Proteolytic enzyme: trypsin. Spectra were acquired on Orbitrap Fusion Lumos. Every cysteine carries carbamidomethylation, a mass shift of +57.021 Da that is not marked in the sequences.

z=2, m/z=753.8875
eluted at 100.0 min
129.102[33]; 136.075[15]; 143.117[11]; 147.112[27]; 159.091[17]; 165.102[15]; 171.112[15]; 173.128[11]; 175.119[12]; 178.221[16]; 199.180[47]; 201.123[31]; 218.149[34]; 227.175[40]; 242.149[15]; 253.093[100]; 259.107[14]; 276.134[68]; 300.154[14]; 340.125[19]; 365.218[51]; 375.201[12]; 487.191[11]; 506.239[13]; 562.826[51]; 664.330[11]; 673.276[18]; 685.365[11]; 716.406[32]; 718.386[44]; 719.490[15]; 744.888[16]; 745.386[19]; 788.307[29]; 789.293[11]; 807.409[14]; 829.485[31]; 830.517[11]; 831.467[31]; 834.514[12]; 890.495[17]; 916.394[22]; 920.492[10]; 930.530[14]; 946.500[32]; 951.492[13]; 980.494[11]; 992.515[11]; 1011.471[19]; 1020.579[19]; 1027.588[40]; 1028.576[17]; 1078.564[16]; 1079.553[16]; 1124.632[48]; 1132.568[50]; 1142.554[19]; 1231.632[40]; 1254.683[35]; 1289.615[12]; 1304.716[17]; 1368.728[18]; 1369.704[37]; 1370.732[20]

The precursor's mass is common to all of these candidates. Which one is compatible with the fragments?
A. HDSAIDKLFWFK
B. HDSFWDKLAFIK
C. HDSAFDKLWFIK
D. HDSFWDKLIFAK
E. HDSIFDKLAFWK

Option D. b and y ion matches: 6 for A, 13 for B, 7 for C, 17 for D and 6 for E.

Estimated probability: 99%
Peak identities: {"y(1)-18": 129.102, "y(1)": 147.112, "W immonium": 159.091, "y(2)-17": 201.123, "y(2)": 218.149, "b(2)": 253.093, "b(3)": 340.125, "y(3)": 365.218, "b(4)": 487.191, "b(8)-18^2": 506.239, "b(5)": 673.276, "y(11)^2": 685.365, "y(6)": 719.490, "prec-18^2": 744.888, "prec-17^2": 745.386, "b(6)": 788.307, "y(7)": 834.514, "b(7)": 916.394, "b(8)-18": 1011.471, "y(8)": 1020.579, "b(9)": 1142.554, "y(10)": 1254.683, "b(10)": 1289.615, "y(11)": 1369.704}